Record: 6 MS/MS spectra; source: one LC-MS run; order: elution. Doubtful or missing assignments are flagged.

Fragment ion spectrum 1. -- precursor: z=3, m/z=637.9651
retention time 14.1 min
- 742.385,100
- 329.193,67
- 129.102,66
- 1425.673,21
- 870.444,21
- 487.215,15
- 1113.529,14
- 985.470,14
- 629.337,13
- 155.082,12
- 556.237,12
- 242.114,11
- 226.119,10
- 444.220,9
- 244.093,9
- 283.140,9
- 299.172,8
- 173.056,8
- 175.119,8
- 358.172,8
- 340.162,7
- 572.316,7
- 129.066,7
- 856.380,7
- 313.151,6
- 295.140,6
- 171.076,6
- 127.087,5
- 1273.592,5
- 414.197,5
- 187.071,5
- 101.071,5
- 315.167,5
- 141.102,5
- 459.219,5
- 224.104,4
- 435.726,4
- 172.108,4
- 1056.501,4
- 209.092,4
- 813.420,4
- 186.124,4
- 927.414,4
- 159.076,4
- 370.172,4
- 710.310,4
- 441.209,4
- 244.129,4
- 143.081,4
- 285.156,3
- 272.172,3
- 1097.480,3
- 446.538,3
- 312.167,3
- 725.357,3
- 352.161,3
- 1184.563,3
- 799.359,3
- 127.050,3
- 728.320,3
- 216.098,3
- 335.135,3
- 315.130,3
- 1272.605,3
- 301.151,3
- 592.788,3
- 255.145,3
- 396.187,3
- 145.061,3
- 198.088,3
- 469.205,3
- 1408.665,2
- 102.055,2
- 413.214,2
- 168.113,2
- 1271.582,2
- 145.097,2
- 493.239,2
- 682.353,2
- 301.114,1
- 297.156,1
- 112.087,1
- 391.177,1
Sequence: GDKGEPGSAGADGAP[Oxidation]GKDGPR, 90%
Elemental formula: C76H122N26O32
Calculated mass: 1910.8718 Da
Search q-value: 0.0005
Observed mass: 1910.873 Da
Fragment assignments:
- internal-AG-CO, 101.071
- immonium E, 102.055
- immonium R-NH3, 112.087
- internal-PG-CO, 127.087
- internal-AG, 129.066
- a2, 145.061
- internal-PG, 155.082
- internal-SA, 159.076
- b4-NH3(2+), 171.076
- b2, 173.056
- y1, 175.119
- internal-KG, 186.124
- internal-GE, 187.071
- internal-GSA-H2O, 198.088
- internal-GSA, 216.098
- internal-PGS-H2O, 224.104
- internal-PGS, 242.114
- internal-GAD, 244.093
- internal-DK, 244.129
- y2-NH3, 255.145
- y2, 272.172
- b3-H2O, 283.140
- internal-KGE-H2O, 297.156
- internal-P[Oxidation]GK, 299.172
- internal-GADG, 301.114
- b3, 301.151
- y3-NH3, 312.167
- internal-PGSA, 313.151
- internal-AGAD, 315.130
- internal-KGE, 315.167
- y3, 329.193
- b4-H2O, 340.162
- b4, 358.172
- internal-PGSAG, 370.172
- b9-H2O(2+), 391.177
- internal-P[Oxidation]GKD, 414.197
- y9(2+), 435.726
- internal-PGSAGA, 441.209
- y4, 444.220
- a5, 459.219
- b5-H2O, 469.205
- b5, 487.215
- y10(2+), 493.239
- y5, 572.316
- y13(2+), 592.788
- y6, 629.337
- b8-H2O, 710.310
- y7-NH3, 725.357
- b8, 728.320
- y7, 742.385
- b9, 799.359
- y8, 813.420
- b10, 856.380
- y9, 870.444
- b11, 927.414
- y10, 985.470
- y11, 1056.501
- y12, 1113.529
- y13, 1184.563
- y16, 1425.673

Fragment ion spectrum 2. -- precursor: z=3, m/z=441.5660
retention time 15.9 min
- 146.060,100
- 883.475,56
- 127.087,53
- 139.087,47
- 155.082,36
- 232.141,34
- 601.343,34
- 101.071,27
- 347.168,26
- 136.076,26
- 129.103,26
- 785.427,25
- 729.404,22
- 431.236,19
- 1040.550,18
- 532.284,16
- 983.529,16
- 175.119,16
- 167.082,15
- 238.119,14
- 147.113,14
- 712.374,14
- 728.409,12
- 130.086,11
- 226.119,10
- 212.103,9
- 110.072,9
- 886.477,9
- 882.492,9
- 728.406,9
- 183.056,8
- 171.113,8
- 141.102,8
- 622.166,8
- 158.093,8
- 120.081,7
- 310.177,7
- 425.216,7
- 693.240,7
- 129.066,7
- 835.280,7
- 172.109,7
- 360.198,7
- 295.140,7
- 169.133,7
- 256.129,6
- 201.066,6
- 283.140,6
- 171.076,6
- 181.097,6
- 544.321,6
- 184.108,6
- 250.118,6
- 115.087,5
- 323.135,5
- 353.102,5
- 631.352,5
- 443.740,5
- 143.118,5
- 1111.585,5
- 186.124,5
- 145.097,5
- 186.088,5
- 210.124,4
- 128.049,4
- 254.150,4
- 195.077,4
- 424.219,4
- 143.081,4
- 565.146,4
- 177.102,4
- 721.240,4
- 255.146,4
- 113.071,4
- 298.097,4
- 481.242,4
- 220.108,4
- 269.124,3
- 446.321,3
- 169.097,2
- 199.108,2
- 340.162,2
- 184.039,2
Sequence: [Carbamidomethyl]-GPAGPTGPVGKDGR, 55%
Observed mass: 1321.676 Da
Fragment assignments:
- y1-NH3, 158.093
- y1, 175.119
- a2, 184.108
- b2, 212.103
- internal-PAG, 226.119
- y2, 232.141
- internal-GPT-H2O, 238.119
- internal-GPV, 254.150
- a3, 255.146
- internal-GPT, 256.129
- b3, 283.140
- b4, 340.162
- y3, 347.168
- internal-PAGPT, 424.219
- y9(2+), 443.740
- internal-PAGPTG, 481.242
- y5, 532.284
- y6, 631.352
- y7, 728.406
- y8, 785.427
- y9, 886.477
- y10, 983.529
- y11, 1040.550
- y12, 1111.585

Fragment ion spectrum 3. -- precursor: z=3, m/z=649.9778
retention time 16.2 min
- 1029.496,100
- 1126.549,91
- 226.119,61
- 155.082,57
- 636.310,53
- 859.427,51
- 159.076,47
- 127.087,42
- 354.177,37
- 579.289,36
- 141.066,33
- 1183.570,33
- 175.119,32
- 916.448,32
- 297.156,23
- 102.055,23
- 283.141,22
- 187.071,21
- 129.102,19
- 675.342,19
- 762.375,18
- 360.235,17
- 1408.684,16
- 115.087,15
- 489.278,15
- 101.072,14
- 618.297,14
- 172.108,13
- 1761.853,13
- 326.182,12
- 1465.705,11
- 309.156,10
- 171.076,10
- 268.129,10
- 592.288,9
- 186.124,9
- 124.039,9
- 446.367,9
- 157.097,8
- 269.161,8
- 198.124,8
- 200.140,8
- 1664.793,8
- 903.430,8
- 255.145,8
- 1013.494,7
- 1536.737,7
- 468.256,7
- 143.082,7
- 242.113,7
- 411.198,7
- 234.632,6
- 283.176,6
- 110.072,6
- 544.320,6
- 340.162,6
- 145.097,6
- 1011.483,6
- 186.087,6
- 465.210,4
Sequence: GEPGAAGPQGPP[Oxidation]GPSGEEGKR, 75%
Observed mass: 1946.912 Da
Fragment assignments:
- immonium Q, 101.072
- immonium E, 102.055
- internal-AA-CO, 115.087
- internal-PG-CO, 127.087
- internal-AA, 143.082
- internal-PG, 155.082
- a2, 159.076
- internal-P[Oxidation]G, 171.076
- y3-NH3(2+), 172.108
- y1, 175.119
- internal-QG, 186.087
- internal-GK, 186.124
- b2, 187.071
- internal-PQ-CO, 198.124
- internal-PQ, 226.119
- internal-GPS, 242.113
- internal-GPP[Oxidation], 268.129
- internal-GPQ, 283.141
- internal-PGAA, 297.156
- internal-GPQG, 340.162
- internal-AGPQ, 354.177
- y3, 360.235
- b6-H2O, 465.210
- y4, 489.278
- y12(2+), 592.288
- y6, 675.342
- y7, 762.375
- y8, 859.427
- y9, 916.448
- y10-H2O, 1011.483
- y10, 1029.496
- y11, 1126.549
- y12, 1183.570
- y14, 1408.684
- y15, 1465.705
- y16, 1536.737
- y18, 1664.793
- y19, 1761.853

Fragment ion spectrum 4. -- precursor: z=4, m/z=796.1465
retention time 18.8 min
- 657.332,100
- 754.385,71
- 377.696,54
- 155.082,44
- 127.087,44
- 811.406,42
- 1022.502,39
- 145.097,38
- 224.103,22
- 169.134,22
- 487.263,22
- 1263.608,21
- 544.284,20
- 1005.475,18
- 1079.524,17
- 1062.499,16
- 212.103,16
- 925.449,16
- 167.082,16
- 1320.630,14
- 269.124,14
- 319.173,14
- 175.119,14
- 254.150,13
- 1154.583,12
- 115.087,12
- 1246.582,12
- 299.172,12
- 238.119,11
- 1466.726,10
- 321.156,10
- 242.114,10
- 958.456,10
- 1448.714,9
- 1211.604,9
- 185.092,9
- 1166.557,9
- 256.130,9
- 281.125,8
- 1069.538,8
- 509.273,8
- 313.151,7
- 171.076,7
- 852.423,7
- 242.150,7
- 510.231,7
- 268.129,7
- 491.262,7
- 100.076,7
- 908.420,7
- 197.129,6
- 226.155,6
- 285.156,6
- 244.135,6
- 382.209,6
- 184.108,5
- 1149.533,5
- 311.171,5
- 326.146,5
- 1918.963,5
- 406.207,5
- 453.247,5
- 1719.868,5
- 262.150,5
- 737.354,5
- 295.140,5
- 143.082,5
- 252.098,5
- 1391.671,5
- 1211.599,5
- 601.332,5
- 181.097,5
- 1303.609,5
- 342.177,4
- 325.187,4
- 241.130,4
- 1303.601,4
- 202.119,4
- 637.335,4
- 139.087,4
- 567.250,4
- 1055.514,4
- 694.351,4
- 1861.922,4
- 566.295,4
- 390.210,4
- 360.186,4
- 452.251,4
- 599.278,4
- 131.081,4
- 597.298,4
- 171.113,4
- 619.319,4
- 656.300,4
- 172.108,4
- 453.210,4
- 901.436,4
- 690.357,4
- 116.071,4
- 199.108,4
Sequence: unidentified
Observed mass: 3180.557 Da

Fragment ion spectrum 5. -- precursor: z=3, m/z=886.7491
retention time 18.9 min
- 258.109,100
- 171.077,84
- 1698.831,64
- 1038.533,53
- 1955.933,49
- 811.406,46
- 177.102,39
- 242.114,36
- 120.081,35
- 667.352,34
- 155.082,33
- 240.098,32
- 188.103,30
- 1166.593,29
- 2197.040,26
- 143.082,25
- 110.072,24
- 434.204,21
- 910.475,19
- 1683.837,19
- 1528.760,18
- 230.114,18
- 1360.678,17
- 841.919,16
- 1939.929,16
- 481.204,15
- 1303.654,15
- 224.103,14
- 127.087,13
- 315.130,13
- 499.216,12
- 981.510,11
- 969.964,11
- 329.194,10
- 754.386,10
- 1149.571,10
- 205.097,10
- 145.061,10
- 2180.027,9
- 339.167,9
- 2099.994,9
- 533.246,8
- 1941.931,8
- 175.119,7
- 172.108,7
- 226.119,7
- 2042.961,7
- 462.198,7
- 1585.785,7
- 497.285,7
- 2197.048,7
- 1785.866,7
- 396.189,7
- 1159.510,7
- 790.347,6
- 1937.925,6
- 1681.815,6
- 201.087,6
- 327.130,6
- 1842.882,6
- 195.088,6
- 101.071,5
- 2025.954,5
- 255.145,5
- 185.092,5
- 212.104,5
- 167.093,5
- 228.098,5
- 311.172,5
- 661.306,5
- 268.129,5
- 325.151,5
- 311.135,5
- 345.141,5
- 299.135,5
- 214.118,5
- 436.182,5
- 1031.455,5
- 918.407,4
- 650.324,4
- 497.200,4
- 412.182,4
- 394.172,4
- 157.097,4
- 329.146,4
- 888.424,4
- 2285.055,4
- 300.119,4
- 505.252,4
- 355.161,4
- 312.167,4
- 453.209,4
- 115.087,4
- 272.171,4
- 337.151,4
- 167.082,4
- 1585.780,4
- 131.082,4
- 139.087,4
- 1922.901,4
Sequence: GFP[Oxidation]GSPGSP[Oxidation]GSP[Oxidation]GPAGHQGAVGSP[Oxidation]GPAGPR, 55% or GFP[Oxidation]GSP[Oxidation]GSPGSP[Oxidation]GPAGHQGAVGSP[Oxidation]GPAGPR, 10%
The doubt is over which residue is modified.
Observed mass: 2657.225 Da
Fragment assignments for the leading candidate:
- immonium Q, 101.071
- immonium H, 110.072
- immonium F, 120.081
- internal-PG-CO, 127.087
- internal-P[Oxidation]G-CO, 143.082
- internal-GS, 145.061
- internal-PG, 155.082
- internal-VG, 157.097
- internal-SP-H2O, 167.082
- internal-GH-CO, 167.093
- internal-P[Oxidation]G, 171.077
- y1, 175.119
- a2, 177.102
- internal-SP, 185.092
- internal-GH, 195.088
- internal-SP[Oxidation], 201.087
- b2, 205.097
- internal-GSP-H2O, 224.103
- internal-GPA, 226.119
- internal-P[Oxidation]GS-H2O, 240.098
- internal-GSP, 242.114
- y2-NH3, 255.145
- internal-P[Oxidation]GS, 258.109
- internal-P[Oxidation]GP, 268.129
- y2, 272.171
- internal-GSPG, 299.135
- y3-NH3, 312.167
- internal-GSP[Oxidation]G, 315.130
- internal-SPGS, 329.146
- y3, 329.194
- internal-P[Oxidation]GPA, 339.167
- internal-SP[Oxidation]GS, 345.141
- internal-P[Oxidation]GSP, 355.161
- internal-P[Oxidation]GPAG, 396.189
- internal-P[Oxidation]GSPG, 412.182
- a5, 434.204
- b5, 462.198
- y5, 497.285
- internal-P[Oxidation]GSPGS, 499.216
- internal-P[Oxidation]GPAGH, 533.246
- y7-NH3, 650.324
- y7, 667.352
- y8, 754.386
- y9, 811.406
- y10, 910.475
- y22-NH3(2+), 969.964
- y11, 981.510
- y12, 1038.533
- y13-NH3, 1149.571
- y13, 1166.593
- y14, 1303.654
- y15, 1360.678
- y17, 1528.760
- y18, 1585.785
- y19-NH3, 1681.815
- y19, 1698.831
- y20, 1785.866
- y21, 1842.882
- y22-H2O, 1937.925
- y22, 1955.933
- y23-NH3, 2025.954
- y23, 2042.961
- y24, 2099.994
- y25-NH3, 2180.027
- y25, 2197.040

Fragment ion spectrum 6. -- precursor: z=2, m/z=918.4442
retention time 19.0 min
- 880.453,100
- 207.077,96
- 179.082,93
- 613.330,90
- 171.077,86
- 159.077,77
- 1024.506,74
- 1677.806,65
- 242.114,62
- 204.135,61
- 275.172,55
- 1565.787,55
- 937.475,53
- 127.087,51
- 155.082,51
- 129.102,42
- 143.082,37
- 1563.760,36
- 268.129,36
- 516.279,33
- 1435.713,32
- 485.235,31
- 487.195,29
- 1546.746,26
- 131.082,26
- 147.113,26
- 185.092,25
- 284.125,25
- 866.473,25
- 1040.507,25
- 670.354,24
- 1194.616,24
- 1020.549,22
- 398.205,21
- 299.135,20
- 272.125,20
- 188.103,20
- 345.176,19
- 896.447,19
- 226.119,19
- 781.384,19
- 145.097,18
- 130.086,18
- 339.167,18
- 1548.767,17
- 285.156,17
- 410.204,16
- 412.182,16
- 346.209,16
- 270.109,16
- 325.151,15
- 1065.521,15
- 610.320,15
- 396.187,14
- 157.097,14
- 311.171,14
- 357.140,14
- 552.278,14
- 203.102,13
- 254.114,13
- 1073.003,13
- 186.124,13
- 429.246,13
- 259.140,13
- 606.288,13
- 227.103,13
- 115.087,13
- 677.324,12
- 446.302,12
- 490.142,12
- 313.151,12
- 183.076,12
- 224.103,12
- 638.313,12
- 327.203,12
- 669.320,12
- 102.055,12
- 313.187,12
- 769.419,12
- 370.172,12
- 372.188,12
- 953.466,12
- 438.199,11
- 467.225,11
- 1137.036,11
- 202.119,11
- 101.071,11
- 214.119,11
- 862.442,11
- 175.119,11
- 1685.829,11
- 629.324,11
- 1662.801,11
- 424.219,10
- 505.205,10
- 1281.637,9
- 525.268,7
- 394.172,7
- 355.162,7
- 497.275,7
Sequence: TGP[Oxidation]P[Oxidation]GP[Oxidation]SGISGPP[Oxidation]GPP[Oxidation]GAAGK, 70%
Observed mass: 1834.874 Da
Fragment assignments:
- y1-H2O, 129.102
- y1-NH3, 130.086
- a2, 131.082
- y1, 147.113
- b2, 159.077
- y2-H2O, 186.124
- y2, 204.135
- internal-SGP-H2O, 224.103
- internal-SGP, 242.114
- b3-H2O, 254.114
- internal-GPP[Oxidation], 268.129
- b3, 272.125
- y3, 275.172
- internal-GP[Oxidation]P[Oxidation], 284.125
- internal-P[Oxidation]GAA, 313.151
- internal-GPP[Oxidation]G, 325.151
- internal-PP[Oxidation]GA, 339.167
- internal-SGIS, 345.176
- y4, 346.209
- internal-SGPP[Oxidation], 355.162
- internal-P[Oxidation]GAAG, 370.172
- internal-PP[Oxidation]GAA, 410.204
- internal-P[Oxidation]GPP[Oxidation]G, 438.199
- internal-PP[Oxidation]GAAG, 467.225
- y6, 516.279
- y7, 613.330
- y8, 670.354
- y10, 880.453
- y11, 937.475
- y12, 1024.506
- y14, 1194.616
- y15, 1281.637
- y18-H2O, 1546.746
- y19, 1677.806

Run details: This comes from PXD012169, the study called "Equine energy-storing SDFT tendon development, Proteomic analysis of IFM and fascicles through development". The origin of the sample is Equus caballus. Recorded for this sample: material: superficial digital flexor tendon fascicles; time: 1-2 years. Protein digestion was performed with trypsin. Data were collected on Q Exactive.